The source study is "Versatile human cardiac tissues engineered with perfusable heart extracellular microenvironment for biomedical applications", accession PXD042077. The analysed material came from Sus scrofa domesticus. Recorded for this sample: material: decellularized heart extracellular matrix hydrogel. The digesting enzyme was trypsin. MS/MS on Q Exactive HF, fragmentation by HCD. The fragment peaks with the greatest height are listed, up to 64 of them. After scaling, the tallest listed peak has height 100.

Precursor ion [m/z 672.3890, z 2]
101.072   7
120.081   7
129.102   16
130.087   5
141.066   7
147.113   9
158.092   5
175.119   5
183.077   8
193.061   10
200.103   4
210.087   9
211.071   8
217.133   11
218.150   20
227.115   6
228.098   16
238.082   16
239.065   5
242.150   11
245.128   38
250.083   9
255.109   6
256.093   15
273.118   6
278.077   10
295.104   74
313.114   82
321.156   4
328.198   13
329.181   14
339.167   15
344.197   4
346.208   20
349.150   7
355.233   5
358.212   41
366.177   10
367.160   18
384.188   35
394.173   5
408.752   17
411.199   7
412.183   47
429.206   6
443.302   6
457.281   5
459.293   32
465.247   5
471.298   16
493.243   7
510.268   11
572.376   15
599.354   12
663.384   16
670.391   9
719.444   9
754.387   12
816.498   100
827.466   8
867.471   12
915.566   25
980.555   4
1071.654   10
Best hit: no peptide assigned
Measured neutral mass: 1342.763 Da